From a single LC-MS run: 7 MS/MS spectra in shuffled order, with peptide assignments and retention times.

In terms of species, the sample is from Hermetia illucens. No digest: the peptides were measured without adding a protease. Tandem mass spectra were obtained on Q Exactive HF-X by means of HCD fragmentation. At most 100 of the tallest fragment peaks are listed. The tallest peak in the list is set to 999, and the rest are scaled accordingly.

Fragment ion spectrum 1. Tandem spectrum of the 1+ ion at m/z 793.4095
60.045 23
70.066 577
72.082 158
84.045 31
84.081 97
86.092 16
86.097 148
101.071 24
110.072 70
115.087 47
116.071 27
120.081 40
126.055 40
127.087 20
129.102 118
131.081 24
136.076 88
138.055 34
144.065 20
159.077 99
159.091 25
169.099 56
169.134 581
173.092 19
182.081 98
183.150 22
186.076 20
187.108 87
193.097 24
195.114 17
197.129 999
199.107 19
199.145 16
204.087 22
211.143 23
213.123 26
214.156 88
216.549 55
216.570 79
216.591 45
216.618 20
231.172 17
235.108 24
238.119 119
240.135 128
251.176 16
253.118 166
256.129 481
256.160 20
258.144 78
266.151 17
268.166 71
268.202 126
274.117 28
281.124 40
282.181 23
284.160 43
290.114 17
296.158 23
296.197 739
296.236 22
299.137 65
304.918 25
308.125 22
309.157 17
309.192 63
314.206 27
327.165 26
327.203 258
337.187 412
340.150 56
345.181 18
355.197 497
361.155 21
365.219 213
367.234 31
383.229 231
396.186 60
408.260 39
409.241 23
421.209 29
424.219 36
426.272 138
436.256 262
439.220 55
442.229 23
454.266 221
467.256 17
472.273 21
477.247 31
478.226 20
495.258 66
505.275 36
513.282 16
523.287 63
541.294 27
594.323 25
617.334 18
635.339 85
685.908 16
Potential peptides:
1) SAPVVSAY (firm, 99%)
Fragment ions:
182.081: y(1)
253.118: y(2)
340.150: y(3)
439.220: y(4)
635.339: y(6)
159.077: b(2)
256.129: b(3)
355.197: b(4)
454.266: b(5)
541.294: b(6)
235.108: y(2)-H2O
421.209: y(4)-H2O
617.334: y(6)-H2O
337.187: b(4)-H2O
436.256: b(5)-H2O
523.287: b(6)-H2O
594.323: b(7)-H2O
60.045: a(1)
131.081: a(2)
327.203: a(4)
426.272: a(5)
240.135: VSA-H2O internal
258.144: VSA internal
268.166: APV internal
296.197: PVV internal
367.234: APVV internal
383.229: PVVS internal
70.066: imm. P
72.082: imm. V
136.076: imm. Y
tR = 35.0 min

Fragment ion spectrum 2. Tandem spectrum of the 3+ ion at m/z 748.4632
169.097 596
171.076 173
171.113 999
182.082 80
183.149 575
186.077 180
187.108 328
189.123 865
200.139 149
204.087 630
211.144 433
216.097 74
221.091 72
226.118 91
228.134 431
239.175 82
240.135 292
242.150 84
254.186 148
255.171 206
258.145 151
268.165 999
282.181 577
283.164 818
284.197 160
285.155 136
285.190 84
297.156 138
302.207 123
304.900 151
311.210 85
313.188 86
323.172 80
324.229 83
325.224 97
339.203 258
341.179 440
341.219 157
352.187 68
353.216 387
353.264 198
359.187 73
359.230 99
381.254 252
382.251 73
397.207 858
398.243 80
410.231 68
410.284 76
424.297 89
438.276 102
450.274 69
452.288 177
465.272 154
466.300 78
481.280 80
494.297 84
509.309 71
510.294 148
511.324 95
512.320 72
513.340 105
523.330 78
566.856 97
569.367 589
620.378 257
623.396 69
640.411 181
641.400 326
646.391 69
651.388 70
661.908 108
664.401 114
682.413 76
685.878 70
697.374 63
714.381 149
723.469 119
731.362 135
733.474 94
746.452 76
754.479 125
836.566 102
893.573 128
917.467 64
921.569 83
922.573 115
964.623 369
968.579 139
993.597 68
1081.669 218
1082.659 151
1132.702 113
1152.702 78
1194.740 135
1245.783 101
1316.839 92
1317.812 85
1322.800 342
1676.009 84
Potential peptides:
1) AVSTPIIKTGIIGAPAIAPLGLGL (firm, 99%)
Fragment ions:
189.123: y(2)
302.207: y(3)
359.230: y(4)
569.367: y(6)
640.411: y(7)
921.569: y(10)
171.113: b(2)
258.145: b(3)
359.187: b(4)
682.413: b(7)
968.579: b(10)
1081.669: b(11)
1194.740: b(12)
1322.800: b(14)
661.908: b(14)²⁺
284.197: y(3)-H2O
341.219: y(4)-H2O
240.135: b(3)-H2O
341.179: b(4)-H2O
664.401: b(7)-H2O
226.118: GAP internal
228.134: GLG internal
242.150: IGA internal
268.165: PLG internal
282.181: PAI internal
297.156: GAPA internal
324.229: PII internal
339.203: IGAP internal
353.216: APAI internal
450.274: PAIAP internal
tR = 81.0 min

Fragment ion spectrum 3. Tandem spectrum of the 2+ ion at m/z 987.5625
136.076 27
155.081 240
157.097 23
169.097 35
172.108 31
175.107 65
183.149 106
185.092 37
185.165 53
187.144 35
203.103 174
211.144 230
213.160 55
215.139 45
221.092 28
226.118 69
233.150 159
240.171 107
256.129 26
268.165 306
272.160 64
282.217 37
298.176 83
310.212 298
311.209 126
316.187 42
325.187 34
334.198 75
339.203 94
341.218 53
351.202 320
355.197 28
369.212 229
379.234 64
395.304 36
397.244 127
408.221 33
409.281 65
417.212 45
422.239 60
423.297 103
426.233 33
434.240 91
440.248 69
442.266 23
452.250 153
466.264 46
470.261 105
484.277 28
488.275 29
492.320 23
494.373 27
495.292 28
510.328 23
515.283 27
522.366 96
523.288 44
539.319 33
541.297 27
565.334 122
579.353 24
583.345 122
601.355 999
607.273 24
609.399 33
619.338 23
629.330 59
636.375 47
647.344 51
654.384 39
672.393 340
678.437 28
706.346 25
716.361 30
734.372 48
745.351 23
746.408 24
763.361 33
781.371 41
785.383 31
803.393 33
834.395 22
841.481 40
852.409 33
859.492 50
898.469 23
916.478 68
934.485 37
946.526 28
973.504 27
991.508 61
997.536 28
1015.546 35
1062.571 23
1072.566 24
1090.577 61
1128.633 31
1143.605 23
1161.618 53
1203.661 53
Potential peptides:
1) VLPLVSSYSSLGVAPGLTTI (firm, 98%)
Fragment ions:
233.150: y(2)
334.198: y(3)
601.355: y(6)
672.393: y(7)
213.160: b(2)
310.212: b(3)
423.297: b(4)
522.366: b(5)
609.399: b(6)
859.492: b(8)
946.526: b(9)
1203.661: b(12)
215.139: y(2)-H2O
316.187: y(3)-H2O
583.345: y(6)-H2O
654.384: y(7)-H2O
841.481: b(8)-H2O
1015.546: b(10)-H2O
1128.633: b(11)-H2O
185.165: a(2)
282.217: a(3)
395.304: a(4)
494.373: a(5)
226.118: APG internal
268.165: VAP internal
272.160: GLT internal
325.187: GVAP internal
339.203: APGL internal
341.218: LGVA internal
369.212: PGLT internal
397.244: PLVS internal
470.261: PGLTT internal
484.277: PLVSS internal
647.344: PLVSSY internal
136.076: imm. Y
tR = 82.7 min

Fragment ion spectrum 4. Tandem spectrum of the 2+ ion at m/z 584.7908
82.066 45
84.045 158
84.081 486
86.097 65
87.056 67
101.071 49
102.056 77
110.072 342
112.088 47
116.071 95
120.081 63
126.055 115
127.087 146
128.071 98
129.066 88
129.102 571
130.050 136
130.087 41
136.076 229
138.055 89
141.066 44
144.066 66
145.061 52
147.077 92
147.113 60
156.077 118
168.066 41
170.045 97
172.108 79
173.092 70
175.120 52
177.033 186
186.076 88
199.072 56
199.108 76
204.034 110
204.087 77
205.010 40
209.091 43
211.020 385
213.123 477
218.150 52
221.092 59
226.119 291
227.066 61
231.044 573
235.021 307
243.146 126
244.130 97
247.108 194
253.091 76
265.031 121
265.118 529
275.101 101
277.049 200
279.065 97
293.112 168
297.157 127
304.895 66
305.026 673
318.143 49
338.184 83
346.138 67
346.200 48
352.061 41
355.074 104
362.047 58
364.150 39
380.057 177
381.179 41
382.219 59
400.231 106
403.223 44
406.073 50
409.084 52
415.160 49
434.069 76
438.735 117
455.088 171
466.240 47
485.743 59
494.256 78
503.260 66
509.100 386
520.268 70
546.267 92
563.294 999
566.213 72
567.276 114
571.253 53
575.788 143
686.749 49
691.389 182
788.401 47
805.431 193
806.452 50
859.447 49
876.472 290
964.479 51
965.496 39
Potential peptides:
1) EYANKPQRY (firm, 99%)
Fragment ions:
338.184: y(2)
466.240: y(3)
563.294: y(4)
691.389: y(5)
346.200: y(5)²⁺
805.431: y(6)
403.223: y(6)²⁺
876.472: y(7)
438.735: y(7)²⁺
520.268: y(8)²⁺
293.112: b(2)
364.150: b(3)
494.256: b(8)²⁺
546.267: y(4)-NH3
788.401: y(6)-NH3
859.447: y(7)-NH3
275.101: b(2)-H2O
346.138: b(3)-H2O
485.743: b(8)-NH3²⁺
102.056: a(1)
265.118: a(2)
575.788: precursor-H2O²⁺
382.219: PQR internal
84.045: imm. E-H2O
84.081: imm. K-NH3
87.056: imm. N
101.071: imm. Q
112.088: imm. R-NH3
136.076: imm. Y
tR = 8.0 min

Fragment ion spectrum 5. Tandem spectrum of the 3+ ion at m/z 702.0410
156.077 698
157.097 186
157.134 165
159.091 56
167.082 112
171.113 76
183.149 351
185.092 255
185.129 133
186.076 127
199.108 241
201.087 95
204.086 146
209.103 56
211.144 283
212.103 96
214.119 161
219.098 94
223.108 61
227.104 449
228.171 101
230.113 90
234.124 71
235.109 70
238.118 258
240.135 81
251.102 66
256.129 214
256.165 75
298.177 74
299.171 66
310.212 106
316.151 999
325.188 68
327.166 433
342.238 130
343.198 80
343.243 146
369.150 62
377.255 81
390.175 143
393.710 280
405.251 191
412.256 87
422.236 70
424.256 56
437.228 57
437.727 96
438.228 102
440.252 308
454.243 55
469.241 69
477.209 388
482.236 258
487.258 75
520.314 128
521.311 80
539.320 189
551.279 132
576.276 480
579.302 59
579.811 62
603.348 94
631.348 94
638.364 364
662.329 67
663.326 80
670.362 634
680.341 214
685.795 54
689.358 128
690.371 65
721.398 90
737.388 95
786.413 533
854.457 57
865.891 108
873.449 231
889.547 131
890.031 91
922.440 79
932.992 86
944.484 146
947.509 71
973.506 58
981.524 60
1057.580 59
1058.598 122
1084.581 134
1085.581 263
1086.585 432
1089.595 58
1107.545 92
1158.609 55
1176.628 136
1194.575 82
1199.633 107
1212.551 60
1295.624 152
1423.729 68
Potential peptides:
1) AAPSAAIVKTSYASPIVSYAH (firm, 99%)
Fragment ions:
156.077: y(1)
390.175: y(3)
477.209: y(4)
576.276: y(5)
689.358: y(6)
786.413: y(7)
393.710: y(7)²⁺
873.449: y(8)
437.228: y(8)²⁺
944.484: y(9)
1107.545: y(10)
1194.575: y(11)
1295.624: y(12)
1423.729: y(13)
932.992: y(18)²⁺
981.524: y(19)²⁺
240.135: b(3)
327.166: b(4)
469.241: b(6)
405.251: b(9)²⁺
209.103: y(2)-H2O
299.171: a(4)
212.103: SAA-H2O internal
230.113: SAA internal
238.118: APS-H2O internal
256.129: APS internal
256.165: AAI internal
298.177: SPI internal
310.212: PIV internal
343.198: SAAI internal
440.252: PSAAI internal
539.320: PSAAIV internal
631.348: PIVSYA internal
tR = 52.7 min

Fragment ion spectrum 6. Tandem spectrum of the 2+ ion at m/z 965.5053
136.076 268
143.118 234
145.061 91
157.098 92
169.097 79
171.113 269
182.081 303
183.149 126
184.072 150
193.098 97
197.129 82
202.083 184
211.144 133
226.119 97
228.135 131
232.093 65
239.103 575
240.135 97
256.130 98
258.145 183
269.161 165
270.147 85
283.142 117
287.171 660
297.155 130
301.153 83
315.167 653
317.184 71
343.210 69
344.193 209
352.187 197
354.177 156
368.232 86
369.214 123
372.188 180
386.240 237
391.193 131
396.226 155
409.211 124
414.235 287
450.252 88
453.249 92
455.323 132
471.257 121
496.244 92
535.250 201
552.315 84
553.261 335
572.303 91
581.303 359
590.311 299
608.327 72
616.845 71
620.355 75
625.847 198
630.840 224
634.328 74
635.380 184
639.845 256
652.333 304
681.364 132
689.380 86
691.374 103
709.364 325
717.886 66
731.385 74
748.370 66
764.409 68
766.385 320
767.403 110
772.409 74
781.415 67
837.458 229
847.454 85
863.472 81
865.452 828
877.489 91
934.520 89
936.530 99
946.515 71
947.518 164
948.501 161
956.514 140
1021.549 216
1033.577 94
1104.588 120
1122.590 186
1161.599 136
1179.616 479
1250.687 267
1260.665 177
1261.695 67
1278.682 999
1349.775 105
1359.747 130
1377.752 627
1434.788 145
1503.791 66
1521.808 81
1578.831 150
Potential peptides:
1) SSGLGLGHGVVGTGVVGSGLGY (firm, 99%)
Fragment ions:
182.081: y(1)
239.103: y(2)
352.187: y(3)
409.211: y(4)
496.244: y(5)
553.261: y(6)
652.333: y(7)
232.093: b(3)
572.303: b(7)
709.364: b(8)
766.385: b(9)
865.452: b(10)
1021.549: b(12)
1122.590: b(13)
1179.616: b(14)
590.311: b(14)²⁺
1278.682: b(15)
639.845: b(15)²⁺
1377.752: b(16)
689.380: b(16)²⁺
1434.788: b(17)
717.886: b(17)²⁺
1521.808: b(18)
1578.831: b(19)
535.250: y(6)-H2O
634.328: y(7)-H2O
748.370: b(9)-H2O
847.454: b(10)-H2O
946.515: b(11)-H2O
1104.588: b(13)-H2O
1161.599: b(14)-H2O
581.303: b(14)-H2O²⁺
1260.665: b(15)-H2O
630.840: b(15)-H2O²⁺
1359.747: b(16)-H2O
1503.791: b(18)-H2O
837.458: b(20)-H2O²⁺
1250.687: a(15)
143.118: GL-CO internal
145.061: SG internal
157.098: GV internal
171.113: GL internal
184.072: GSG-H2O internal
202.083: GSG internal
228.135: GLG internal
240.135: SGL-H2O internal
258.145: SGL internal
301.153: VGSG internal
315.167: SGLG internal
136.076: imm. Y
tR = 65.0 min

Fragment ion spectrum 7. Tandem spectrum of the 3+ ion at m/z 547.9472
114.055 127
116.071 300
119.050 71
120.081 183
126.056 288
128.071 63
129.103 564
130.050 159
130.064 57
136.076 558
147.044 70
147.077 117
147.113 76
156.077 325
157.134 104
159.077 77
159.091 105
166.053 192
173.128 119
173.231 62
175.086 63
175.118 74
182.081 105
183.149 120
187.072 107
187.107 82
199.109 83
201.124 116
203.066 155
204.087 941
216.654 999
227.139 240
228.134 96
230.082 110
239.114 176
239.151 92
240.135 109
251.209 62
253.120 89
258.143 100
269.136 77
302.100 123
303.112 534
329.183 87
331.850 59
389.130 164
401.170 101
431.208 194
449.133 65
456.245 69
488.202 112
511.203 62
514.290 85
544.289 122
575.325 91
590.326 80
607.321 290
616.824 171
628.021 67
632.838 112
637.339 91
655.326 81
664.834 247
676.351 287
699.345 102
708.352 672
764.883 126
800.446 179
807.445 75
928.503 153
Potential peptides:
1) (+42.01)-ALSDADVQKQIKHM(+15.99) (firm, 99%)
Fragment ions:
166.053: y(1)
303.112: y(2)
431.208: y(3)
544.289: y(4)
800.446: y(6)
928.503: y(7)
514.290: y(8)²⁺
607.321: y(10)²⁺
664.834: y(11)²⁺
708.352: y(12)²⁺
764.883: y(13)²⁺
114.055: b(1)
227.139: b(2)
239.114: y(2)-CH4SO
655.326: y(5)-NH3
456.245: y(7)-NH3²⁺
575.325: y(10)-CH4SO²⁺
632.838: y(11)-CH4SO²⁺
676.351: y(12)-CH4SO²⁺
699.345: y(12)-H2O²⁺
302.100: DAD internal
389.130: SDAD internal
tR = 32.6 min